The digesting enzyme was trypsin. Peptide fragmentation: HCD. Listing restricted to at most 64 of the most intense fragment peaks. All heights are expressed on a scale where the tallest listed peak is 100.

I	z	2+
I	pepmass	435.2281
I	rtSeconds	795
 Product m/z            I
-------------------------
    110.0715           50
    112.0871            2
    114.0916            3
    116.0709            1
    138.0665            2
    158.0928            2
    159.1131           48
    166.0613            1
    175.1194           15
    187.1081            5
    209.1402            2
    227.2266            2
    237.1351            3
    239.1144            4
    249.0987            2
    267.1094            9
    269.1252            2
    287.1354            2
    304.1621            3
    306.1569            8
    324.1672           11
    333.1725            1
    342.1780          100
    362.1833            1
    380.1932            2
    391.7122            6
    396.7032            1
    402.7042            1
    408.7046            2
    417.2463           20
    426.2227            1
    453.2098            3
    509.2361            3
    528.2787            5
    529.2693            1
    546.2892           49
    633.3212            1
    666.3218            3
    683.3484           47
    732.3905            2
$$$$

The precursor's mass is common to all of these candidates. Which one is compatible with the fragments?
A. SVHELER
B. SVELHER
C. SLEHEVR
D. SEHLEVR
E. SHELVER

The answer is SVHELER, option A. The b and y ion matches total 10 for A, 6 for B, 2 for C, 2 for D and 3 for E.

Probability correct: 0.99
Interpreted peaks: 110.0715: immonium H; 112.0871: immonium R-NH3; 158.0928: y(1)-NH3; 159.1131: a(2); 175.1194: y(1); 187.1081: b(2); 209.1402: int. VH-CO; 237.1351: int. VH; 239.1144: int. HE-CO; 249.0987: int. HE-H2O; 267.1094: int. HE; 287.1354: y(2)-NH3; 304.1621: y(2); 306.1569: b(3)-H2O; 324.1672: b(3); 333.1725: y(5)-H2O 2+; 342.1780: y(5) 2+; 362.1833: int. HEL-H2O; 380.1932: int. HEL; 391.7122: y(6) 2+; 417.2463: y(3); 426.2227: parent-H2O 2+; 453.2098: b(4); 509.2361: int. HELE; 528.2787: y(4)-H2O; 546.2892: y(4); 666.3218: y(5)-NH3; 683.3484: y(5)